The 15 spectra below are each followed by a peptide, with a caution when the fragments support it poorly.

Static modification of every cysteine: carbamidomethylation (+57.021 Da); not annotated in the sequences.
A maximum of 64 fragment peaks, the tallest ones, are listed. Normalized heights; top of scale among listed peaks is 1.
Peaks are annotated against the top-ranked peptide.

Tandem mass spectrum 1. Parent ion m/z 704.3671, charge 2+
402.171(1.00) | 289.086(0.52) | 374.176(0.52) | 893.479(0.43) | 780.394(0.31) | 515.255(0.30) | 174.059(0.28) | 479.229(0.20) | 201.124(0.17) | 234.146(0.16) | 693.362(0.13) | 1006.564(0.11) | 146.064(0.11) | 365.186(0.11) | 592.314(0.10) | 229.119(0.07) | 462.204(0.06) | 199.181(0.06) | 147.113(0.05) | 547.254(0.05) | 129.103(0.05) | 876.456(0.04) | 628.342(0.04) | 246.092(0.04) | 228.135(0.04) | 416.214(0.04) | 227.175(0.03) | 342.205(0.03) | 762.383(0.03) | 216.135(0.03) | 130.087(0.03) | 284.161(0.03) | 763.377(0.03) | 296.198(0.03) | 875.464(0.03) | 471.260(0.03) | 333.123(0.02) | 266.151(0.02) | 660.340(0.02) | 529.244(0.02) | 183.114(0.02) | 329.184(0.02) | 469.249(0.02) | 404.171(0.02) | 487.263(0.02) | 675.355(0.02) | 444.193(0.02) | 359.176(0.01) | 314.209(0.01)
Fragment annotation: y(1)-H2O 129.103, y(1)-NH3 130.087, a(1) 146.064, y(1) 147.113, b(1) 174.059, IS-H2O internal 183.114, LI-CO internal 199.181, IS internal 201.124, y(2)-H2O 216.135, LI internal 227.175, LN internal 228.135, DL internal 229.119, y(2) 234.146, NM internal 246.092, b(2) 289.086, IIS-H2O internal 296.198, IIS internal 314.209, TLN internal 329.184, NMS internal 333.123, DLI internal 342.205, LNM internal 359.176, y(3) 365.186, a(3) 374.176, b(3) 402.171, STLN internal 416.214, y(4)-NH3 462.204, y(4) 479.229, a(4) 487.263, b(4) 515.255, y(5) 592.314, b(5) 628.342, y(6)-H2O 675.355, y(6) 693.362, y(7)-H2O 762.383, y(7) 780.394, y(8)-H2O 875.464, y(8)-NH3 876.456, y(8) 893.479, y(9) 1006.564
Leading candidate: [+42.0106]-MDLIISTLNMSK (prob. 99%)

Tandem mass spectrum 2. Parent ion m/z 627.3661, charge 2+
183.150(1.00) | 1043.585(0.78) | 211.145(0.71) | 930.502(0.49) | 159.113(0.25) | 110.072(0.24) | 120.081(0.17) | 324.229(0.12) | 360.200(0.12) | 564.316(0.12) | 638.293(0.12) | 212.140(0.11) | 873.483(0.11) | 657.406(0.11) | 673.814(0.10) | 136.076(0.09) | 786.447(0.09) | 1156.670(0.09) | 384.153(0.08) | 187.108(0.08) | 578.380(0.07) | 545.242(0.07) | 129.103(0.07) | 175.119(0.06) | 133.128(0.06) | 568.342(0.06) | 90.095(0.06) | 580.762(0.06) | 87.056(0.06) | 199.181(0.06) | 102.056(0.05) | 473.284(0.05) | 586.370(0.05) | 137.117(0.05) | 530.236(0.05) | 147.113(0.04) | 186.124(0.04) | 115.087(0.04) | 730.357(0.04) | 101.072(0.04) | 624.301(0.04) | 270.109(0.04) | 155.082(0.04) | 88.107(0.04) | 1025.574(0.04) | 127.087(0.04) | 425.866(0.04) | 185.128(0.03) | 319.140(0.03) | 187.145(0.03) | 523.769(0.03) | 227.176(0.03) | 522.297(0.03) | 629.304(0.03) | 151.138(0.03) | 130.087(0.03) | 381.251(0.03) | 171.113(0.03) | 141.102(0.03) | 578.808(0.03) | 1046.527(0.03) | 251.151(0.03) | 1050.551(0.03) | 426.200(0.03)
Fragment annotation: imm(Q) 101.072, imm(E) 102.056, LG internal 171.113, y(1) 175.119, a(2) 183.150, AL internal 185.128, IL-CO internal 199.181, b(2) 211.145, IL internal 227.176, b(3) 324.229, y(3) 360.200, b(4) 381.251, y(4) 473.284, y(10)^2+ 522.297, y(5) 586.370, y(6) 657.406, y(7) 786.447, y(8) 873.483, y(9) 930.502, y(10)-H2O 1025.574, y(10) 1043.585, y(11) 1156.670
Leading candidate: PILGSEALLGQR (prob. 99%)

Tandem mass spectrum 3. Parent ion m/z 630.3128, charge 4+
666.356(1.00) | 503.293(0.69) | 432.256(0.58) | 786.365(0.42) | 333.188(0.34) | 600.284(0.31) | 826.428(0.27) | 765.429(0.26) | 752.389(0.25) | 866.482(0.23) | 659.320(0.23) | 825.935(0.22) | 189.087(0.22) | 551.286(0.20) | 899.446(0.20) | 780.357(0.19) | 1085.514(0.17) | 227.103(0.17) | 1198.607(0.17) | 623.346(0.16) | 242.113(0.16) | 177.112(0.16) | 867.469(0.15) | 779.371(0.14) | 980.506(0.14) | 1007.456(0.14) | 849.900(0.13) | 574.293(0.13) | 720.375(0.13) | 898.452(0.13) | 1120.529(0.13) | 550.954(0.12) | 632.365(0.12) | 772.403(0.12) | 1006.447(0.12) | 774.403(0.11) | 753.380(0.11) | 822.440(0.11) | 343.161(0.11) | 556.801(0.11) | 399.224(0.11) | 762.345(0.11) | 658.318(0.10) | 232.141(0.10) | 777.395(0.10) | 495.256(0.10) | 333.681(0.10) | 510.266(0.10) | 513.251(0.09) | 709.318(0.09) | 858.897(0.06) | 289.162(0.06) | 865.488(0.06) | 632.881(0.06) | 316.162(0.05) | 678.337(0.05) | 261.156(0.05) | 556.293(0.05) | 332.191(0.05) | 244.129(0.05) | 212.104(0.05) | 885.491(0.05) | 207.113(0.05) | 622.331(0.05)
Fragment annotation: y(2) 289.162, y(4) 513.251, y(14)^3+ 550.954, y(14)^3+ isotope 551.286, y(5) 600.284, y(12)^2+ 720.375, y(13)^2+ 777.395, y(6) 786.365, y(14)^2+ 825.935, y(7) 899.446, y(8) 1085.514, y(9) 1198.607
Leading candidate: [+42.0106]-ASMHRVGSPNAAVLWLWSSHNR (prob. 90%)

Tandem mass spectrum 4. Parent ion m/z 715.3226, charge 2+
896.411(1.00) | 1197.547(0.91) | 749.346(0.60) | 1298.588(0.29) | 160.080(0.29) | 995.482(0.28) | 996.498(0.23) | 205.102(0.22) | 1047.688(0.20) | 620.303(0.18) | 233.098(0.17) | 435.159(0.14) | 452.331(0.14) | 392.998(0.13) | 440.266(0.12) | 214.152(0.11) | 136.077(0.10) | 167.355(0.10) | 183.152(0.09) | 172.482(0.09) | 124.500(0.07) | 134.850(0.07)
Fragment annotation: a(2) 205.102, b(2) 233.098, b(4) 435.159, y(4) 620.303, y(5) 749.346, y(6) 896.411, y(7) 995.482, y(9) 1197.547, y(10) 1298.588
Leading candidate: MTSDVFEQWMR (prob. 99%)

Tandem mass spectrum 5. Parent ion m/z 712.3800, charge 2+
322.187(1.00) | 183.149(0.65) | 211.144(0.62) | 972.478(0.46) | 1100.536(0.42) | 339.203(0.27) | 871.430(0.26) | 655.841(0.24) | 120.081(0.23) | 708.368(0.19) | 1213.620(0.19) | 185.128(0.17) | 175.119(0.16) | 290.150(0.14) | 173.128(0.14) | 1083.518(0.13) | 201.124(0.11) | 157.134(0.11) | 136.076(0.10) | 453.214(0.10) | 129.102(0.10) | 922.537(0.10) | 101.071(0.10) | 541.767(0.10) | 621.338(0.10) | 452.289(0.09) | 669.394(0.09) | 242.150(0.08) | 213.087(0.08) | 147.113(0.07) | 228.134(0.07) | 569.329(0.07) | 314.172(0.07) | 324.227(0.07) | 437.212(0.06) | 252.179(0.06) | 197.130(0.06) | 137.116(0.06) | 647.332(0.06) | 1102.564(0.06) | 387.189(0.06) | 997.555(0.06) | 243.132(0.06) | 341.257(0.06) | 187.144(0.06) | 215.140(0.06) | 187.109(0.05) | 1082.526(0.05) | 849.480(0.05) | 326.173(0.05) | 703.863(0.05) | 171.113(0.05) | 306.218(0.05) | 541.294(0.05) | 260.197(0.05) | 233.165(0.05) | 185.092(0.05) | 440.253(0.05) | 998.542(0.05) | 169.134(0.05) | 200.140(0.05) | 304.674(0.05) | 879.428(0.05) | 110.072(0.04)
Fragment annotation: imm(Q) 101.071, imm(F) 120.081, imm(Y) 136.076, AL-CO internal 157.134, y(1) 175.119, a(2) 183.149, AL internal 185.128, b(2) 211.144, IQ internal 242.150, b(3)-H2O 306.218, y(2) 322.187, b(3) 324.227, PIQ internal 339.203, SALN[+0.9840] internal 387.189, y(3) 437.212, PIQT internal 440.253, b(4) 452.289, y(9)-H2O^2+ 541.767, y(5) 621.338, y(11)-NH3^2+ 647.332, y(11)^2+ 655.841, p-NH3^2+ 703.863, y(6) 708.368, y(7) 871.430, y(8) 972.478, y(9)-H2O 1082.526, y(9)-NH3 1083.518, y(9) 1100.536, y(10) 1213.620
Leading candidate: LPIQTYSALN[+0.9840]FR (prob. 99%)

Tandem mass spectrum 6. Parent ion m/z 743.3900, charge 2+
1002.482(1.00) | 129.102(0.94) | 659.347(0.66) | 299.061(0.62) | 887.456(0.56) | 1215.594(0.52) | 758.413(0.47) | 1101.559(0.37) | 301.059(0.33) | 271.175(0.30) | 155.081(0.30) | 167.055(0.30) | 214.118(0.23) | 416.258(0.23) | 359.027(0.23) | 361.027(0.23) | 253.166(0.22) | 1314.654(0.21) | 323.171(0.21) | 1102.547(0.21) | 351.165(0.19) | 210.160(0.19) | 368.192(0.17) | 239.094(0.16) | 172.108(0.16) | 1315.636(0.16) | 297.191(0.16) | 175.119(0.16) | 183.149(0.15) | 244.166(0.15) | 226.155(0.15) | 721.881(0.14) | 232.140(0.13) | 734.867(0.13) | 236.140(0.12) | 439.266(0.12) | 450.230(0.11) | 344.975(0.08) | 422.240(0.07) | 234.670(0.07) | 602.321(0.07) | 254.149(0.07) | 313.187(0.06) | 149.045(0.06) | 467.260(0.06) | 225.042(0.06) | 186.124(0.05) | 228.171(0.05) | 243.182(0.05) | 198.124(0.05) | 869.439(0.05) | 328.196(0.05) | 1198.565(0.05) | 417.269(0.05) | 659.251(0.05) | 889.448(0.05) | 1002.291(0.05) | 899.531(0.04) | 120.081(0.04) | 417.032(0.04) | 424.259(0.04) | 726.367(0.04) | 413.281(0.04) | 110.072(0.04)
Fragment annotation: b(1) 172.108, y(1) 175.119, VN-CO internal 186.124, VN internal 214.118, y(2) 232.140, a(2) 243.182, b(2)-H2O 253.166, b(2)-NH3 254.149, b(2) 271.175, VNV internal 313.187, y(3)-NH3 328.196, b(3)-NH3 368.192, y(4) 416.258, b(4)-NH3 467.260, y(6) 602.321, y(7) 659.347, p-NH3^2+ 734.867, y(8) 758.413, y(9)-H2O 869.439, y(9) 887.456, y(10) 1002.482, y(11) 1101.559, y(12)-NH3 1198.565, y(12) 1215.594, y(13) 1314.654
Leading candidate: [+43.0058]-KVNVDEVGGEALGR (prob. 99%)

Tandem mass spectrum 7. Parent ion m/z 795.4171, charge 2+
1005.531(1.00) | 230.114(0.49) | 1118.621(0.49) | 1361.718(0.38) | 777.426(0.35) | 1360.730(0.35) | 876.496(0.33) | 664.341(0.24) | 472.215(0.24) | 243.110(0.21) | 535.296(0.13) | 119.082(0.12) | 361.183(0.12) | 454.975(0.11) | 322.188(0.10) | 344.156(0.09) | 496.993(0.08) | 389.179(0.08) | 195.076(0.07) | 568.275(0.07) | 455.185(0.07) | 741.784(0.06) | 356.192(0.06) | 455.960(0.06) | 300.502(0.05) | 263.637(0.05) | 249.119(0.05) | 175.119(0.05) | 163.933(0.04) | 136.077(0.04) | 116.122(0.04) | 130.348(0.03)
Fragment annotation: y(1) 175.119, b(2) 230.114, QN internal 243.110, y(2) 322.188, b(3) 344.156, NQI internal 356.192, b(4)-NH3 455.185, b(4) 472.215, y(4) 535.296, b(5)-NH3 568.275, y(5) 664.341, y(6) 777.426, y(7) 876.496, y(8) 1005.531, y(9) 1118.621, y(11) 1360.730
Leading candidate: TQNQIEVLENVFR (prob. 99%)

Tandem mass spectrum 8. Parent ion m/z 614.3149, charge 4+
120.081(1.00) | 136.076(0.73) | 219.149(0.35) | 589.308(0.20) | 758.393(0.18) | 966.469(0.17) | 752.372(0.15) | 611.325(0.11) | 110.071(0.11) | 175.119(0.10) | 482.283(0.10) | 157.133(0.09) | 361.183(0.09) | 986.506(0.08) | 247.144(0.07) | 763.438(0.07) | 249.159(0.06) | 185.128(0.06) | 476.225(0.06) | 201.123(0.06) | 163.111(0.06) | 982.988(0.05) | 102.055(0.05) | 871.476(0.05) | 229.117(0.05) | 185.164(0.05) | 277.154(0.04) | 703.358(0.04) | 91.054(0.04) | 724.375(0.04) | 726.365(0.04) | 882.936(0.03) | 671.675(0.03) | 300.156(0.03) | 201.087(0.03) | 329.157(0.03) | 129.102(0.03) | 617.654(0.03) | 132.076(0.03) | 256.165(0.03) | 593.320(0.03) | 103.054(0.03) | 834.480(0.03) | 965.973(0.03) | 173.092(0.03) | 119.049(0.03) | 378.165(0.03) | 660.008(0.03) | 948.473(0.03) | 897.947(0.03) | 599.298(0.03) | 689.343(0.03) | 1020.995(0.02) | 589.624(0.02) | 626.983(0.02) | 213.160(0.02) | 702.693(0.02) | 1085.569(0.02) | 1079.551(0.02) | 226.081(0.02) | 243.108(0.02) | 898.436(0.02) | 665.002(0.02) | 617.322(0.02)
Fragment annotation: imm(E) 102.055, imm(H) 110.071, imm(F) 120.081, imm(Y) 136.076, y(1) 175.119, DI-CO internal 201.123, DI internal 229.117, IY-CO internal 249.159, IY internal 277.154, b(6)-H2O^2+ 300.156, b(3)-H2O 329.157, YVD internal 378.165, RGDF internal 476.225, y(4) 482.283, y(5)-H2O 593.320, b(6)-H2O 599.298, y(5) 611.325, y(6) 758.393, y(7) 871.476, y(8) 986.506, y(9) 1085.569
Leading candidate: FQAGGRRGDFIYVDIFEGHLR with an M+1 precursor (prob. 55%); or FQ[+0.9840]AGGRRGDFIYVDIFEGHLR (prob. 30%)
The extra dalton could be deamidation or an isotope peak.

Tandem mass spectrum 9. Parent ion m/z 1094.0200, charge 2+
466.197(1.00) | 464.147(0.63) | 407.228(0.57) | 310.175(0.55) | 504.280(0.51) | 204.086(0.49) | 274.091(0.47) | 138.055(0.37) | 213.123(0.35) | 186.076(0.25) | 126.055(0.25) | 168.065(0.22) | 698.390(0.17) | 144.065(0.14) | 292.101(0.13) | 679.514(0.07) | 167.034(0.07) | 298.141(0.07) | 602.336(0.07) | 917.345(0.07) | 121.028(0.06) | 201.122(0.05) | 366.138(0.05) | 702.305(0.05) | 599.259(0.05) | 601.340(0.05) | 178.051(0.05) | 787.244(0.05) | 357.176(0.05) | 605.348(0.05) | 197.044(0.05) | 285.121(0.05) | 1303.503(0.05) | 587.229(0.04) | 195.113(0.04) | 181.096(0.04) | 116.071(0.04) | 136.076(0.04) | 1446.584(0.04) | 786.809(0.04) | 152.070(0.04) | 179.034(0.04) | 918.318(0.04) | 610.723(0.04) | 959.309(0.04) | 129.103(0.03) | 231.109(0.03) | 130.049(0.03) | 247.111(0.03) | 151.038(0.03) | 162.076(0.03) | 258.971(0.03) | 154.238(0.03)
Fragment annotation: y(1) 116.071, y(2)-H2O 195.113, y(2) 213.123, y(3) 310.175, y(4) 407.228, y(5) 504.280, y(7) 698.390
Leading candidate: QQWPLPTSSAMSSSPPPPPPP with an M+1 precursor (prob. 45%); or QQ[+0.9840]WPLPTSSAMSSSPPPPPPP (prob. 25%); or Q[+0.9840]QWPLPTSSAMSSSPPPPPPP (prob. 15%)

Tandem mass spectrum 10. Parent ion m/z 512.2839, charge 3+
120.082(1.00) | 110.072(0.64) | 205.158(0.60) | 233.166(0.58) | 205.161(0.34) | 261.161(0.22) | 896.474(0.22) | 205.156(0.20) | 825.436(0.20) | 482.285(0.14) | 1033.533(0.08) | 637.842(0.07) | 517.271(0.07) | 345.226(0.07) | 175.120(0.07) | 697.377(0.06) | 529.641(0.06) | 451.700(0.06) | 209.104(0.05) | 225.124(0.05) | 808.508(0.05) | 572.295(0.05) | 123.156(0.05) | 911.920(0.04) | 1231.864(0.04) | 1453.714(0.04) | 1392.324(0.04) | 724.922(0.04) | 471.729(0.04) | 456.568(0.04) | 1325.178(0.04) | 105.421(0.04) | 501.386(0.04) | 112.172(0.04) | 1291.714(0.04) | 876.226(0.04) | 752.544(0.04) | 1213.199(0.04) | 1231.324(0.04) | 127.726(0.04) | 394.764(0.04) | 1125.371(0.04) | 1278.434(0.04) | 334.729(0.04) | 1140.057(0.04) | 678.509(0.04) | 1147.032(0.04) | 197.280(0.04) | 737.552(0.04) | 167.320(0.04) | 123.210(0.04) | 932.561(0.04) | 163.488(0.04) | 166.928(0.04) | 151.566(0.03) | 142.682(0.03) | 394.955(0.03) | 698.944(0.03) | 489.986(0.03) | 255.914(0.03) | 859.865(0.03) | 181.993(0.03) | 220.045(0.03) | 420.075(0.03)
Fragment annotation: imm(H) 110.072, imm(F) 120.082, y(1) 175.120, HA internal 209.104, a(2) 233.166, b(2) 261.161, y(3) 345.226, y(4) 482.285, y(9)^2+ 517.271, y(10)-H2O^2+ 572.295, y(11)^2+ 637.842, y(6) 697.377, y(7) 825.436, y(8) 896.474, y(9) 1033.533
Leading candidate: FLLQHAQNTHGLR (prob. 99%)

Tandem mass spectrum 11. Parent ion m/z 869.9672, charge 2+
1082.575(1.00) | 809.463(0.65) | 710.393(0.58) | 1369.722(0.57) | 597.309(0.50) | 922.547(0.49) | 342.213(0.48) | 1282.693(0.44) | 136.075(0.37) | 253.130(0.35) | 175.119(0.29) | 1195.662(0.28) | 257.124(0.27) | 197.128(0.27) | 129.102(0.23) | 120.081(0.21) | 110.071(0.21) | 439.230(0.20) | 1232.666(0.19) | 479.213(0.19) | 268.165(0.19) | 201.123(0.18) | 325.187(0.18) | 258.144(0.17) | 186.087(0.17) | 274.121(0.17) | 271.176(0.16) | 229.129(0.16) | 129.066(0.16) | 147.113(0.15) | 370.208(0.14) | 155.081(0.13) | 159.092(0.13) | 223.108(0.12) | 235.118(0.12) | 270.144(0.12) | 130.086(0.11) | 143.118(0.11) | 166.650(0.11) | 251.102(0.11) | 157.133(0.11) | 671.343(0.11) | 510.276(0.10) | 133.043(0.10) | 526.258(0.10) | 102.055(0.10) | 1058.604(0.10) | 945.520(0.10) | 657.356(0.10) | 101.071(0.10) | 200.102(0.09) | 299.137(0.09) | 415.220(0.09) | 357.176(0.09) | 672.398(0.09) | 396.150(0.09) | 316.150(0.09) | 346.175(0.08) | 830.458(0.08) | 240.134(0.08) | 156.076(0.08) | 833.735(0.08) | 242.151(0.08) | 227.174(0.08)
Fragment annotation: a(2) 101.071, imm(H) 110.071, b(2) 129.066, imm(C(cam)) 133.043, y(1) 156.076, GAG internal 186.087, b(3) 200.102, LS internal 201.123, a(4) 229.129, y(2)-H2O 235.118, GLS-H2O internal 240.134, AGL internal 242.151, y(2) 253.130, b(4) 257.124, GLS internal 258.144, LC internal 274.121, a(5) 342.213, b(5) 370.208, b(6)-H2O 439.230, y(4) 510.276, b(7)-H2O 526.258, y(5) 597.309, b(8) 657.356, y(6) 710.393, y(7) 809.463, y(8) 922.547, y(9) 1082.575, y(10) 1195.662, y(11) 1282.693, y(12) 1369.722
Leading candidate: AGAGLSSLCLVLSTRPH (prob. 99%)

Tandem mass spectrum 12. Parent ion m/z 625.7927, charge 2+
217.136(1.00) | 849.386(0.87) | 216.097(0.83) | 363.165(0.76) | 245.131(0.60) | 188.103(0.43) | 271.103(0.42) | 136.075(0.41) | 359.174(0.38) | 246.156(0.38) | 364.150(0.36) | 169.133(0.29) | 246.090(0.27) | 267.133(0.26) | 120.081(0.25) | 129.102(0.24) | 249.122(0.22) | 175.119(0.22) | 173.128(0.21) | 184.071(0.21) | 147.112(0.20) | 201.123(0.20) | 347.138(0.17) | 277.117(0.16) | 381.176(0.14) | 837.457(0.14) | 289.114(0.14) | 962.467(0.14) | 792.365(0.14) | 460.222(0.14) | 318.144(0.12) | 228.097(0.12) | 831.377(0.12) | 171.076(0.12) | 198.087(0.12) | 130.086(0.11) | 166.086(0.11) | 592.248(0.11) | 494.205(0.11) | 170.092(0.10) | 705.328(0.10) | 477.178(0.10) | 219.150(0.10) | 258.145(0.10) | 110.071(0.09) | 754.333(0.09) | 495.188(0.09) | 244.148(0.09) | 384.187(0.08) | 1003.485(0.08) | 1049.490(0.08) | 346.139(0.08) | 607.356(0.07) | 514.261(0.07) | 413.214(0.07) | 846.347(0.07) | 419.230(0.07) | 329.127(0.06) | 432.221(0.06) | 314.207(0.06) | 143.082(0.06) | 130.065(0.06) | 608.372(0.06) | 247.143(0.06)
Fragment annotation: y(1) 175.119, b(2)-H2O 184.071, y(2) 246.156, SIG internal 258.145, b(3)-H2O 271.103, b(3) 289.114, b(4)-H2O 384.187, y(4) 432.221, y(5) 592.248, y(6) 705.328, y(7) 792.365, y(8)-H2O 831.377, y(8) 849.386, y(9) 962.467
Leading candidate: [+43.0058]-SASIGSLCADAR (prob. 99%)

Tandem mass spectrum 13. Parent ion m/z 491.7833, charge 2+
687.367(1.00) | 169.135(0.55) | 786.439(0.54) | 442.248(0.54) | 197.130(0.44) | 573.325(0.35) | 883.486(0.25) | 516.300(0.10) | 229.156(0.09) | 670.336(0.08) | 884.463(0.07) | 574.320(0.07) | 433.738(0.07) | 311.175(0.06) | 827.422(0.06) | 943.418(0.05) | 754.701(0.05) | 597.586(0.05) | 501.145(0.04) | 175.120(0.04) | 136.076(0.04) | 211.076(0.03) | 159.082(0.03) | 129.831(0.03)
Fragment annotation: a(2) 169.135, y(1) 175.120, b(2) 197.130, PVN internal 311.175, y(8)-NH3^2+ 433.738, y(8)^2+ 442.248, y(4) 516.300, y(5) 573.325, y(6)-NH3 670.336, y(6) 687.367, y(7) 786.439, y(8) 883.486
Leading candidate: VPVNGPMLR (prob. 99%)

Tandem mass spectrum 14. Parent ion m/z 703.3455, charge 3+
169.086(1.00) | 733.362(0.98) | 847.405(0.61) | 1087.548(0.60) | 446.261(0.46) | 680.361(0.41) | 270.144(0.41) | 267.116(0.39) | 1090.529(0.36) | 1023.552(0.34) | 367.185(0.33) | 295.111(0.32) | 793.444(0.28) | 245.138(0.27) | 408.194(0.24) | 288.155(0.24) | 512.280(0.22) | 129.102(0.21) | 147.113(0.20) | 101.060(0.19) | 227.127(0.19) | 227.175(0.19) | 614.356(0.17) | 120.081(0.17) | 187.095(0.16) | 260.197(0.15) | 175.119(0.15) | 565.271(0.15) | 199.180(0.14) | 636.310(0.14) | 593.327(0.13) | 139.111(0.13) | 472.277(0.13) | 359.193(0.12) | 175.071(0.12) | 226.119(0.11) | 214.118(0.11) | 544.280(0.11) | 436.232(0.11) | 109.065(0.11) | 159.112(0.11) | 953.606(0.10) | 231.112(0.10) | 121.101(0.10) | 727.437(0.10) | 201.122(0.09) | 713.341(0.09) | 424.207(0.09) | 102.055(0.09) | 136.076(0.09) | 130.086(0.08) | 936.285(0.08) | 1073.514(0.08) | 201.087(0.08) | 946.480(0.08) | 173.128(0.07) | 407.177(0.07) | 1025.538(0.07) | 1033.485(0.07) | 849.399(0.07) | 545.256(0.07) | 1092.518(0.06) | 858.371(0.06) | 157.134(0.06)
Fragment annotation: imm(E) 102.055, imm(F) 120.081, b(2) 175.071, y(1) 175.119, b(3)-H2O 270.144, b(3) 288.155, b(4) 359.193, y(6)^2+ 367.185, y(7)^2+ 424.207, y(3) 436.232, b(6) 545.256, y(4) 565.271, y(5) 636.310, b(8)-H2O 713.341, y(6) 733.362, y(7) 847.405, y(8) 946.480, y(10) 1090.529
Leading candidate: SSLAEGSVTSVGSVNPAENFR (prob. 99%)

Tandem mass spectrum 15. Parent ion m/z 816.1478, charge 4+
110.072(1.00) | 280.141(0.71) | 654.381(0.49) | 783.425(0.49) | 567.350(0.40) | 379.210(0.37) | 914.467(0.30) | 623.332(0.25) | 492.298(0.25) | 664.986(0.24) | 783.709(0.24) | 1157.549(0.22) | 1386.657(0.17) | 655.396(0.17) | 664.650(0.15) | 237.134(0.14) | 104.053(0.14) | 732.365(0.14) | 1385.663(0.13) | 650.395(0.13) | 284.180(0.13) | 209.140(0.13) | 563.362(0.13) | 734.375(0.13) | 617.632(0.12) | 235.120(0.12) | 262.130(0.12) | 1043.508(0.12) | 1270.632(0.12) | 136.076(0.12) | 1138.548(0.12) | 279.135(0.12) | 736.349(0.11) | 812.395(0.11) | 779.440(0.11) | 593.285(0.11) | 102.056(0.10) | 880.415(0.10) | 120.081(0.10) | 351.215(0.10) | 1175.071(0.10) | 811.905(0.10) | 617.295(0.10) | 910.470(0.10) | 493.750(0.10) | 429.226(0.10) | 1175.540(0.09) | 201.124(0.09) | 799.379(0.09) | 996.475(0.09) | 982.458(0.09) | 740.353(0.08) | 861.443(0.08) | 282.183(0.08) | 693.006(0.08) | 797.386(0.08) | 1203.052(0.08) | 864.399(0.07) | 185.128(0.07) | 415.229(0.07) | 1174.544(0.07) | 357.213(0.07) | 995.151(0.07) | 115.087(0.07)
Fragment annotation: imm(M) 104.053, imm(H) 110.072, imm(F) 120.081, y(5) 655.396, b(17)^3+ 664.650, b(17)^3+ isotope 664.986, b(19)^3+ 740.353, y(20)^3+ 783.425, p-NH3^4+ 811.905, y(7) 914.467, y(25)^3+ 995.151, b(17)^2+ 996.475, y(8) 1043.508, y(9) 1157.549, b(20)^2+ 1174.544, y(10) 1270.632
Leading candidate: FMSCMKEADALKHKSQVINEMQKKDHK (prob. 60%)

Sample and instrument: Species of origin: Homo sapiens. Fragmentation: HCD.